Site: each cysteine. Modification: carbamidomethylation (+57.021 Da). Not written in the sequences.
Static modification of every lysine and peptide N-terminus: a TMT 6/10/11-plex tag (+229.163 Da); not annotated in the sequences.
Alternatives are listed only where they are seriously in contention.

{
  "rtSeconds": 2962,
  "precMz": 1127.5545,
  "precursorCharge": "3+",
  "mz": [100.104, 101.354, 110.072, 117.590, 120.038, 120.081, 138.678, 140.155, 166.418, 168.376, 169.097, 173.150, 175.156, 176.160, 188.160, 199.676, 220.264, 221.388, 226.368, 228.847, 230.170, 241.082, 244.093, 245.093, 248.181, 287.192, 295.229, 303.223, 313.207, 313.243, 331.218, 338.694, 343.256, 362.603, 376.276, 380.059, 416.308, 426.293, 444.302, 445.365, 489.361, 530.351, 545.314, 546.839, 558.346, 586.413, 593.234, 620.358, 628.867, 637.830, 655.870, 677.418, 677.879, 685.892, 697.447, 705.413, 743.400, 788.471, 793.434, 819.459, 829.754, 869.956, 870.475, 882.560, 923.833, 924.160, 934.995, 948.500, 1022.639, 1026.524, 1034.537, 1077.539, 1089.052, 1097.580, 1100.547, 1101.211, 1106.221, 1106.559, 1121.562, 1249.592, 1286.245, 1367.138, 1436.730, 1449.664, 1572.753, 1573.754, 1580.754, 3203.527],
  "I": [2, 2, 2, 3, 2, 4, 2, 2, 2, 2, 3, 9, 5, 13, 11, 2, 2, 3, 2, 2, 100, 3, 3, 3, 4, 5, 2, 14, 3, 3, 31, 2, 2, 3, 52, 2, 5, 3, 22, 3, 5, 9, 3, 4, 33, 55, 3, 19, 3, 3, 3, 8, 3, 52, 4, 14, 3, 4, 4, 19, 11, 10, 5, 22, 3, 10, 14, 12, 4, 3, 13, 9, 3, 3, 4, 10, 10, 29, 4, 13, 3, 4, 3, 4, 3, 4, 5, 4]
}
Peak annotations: imm F at 120.081, internal PA at 169.097, tag ion at 230.170, internal NE at 244.093, a1 at 303.223, b1 at 331.218, y1 at 376.276, a2 at 416.308, b2-H2O at 426.293, b2 at 444.302, y2 at 489.361, a3 at 530.351, b3 at 558.346, y3 at 586.413, y8-NH3^2+ at 620.358, y8^2+ at 628.867, a4 at 677.418, y9^2+ at 685.892, y4-NH3 at 697.447, b4 at 705.413, y10^2+ at 743.400, b5 at 819.459, y6 at 882.560, b6 at 948.500, b7 at 1077.539, parent-CH4SO^3+ at 1106.221, parent-CH4SO^3+ isotope at 1106.559, b9 at 1249.592, b11 at 1449.664
Sequence: TLNFNEEGDAEEAM[+15.9949]VDNW[+31.9898]RPAQPLK
ID confidence: 0.85
Could also be: other (prob. 0.15)
Mods: oxidation on M14 and dioxidation on W18
Formula: C140[13C]8H228N36[15N]2O50S
Monoisotopic mass: 3379.6396 Da
Mass error: +0.6 ppm
Bond coverage: 16 of 24
Source protein: Carbonic anhydrase 2 (Ca2, P00920)
Species: Mus musculus
Order not shown by the fragments: G8-D9, A10-E11, E12-V15, W18-R19, P20-Q22

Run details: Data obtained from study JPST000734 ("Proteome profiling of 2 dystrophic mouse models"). Organism of origin: Mus musculus. For digestion, trypsin was used. Mass spectrometer Q Exactive, fragmentation HCD.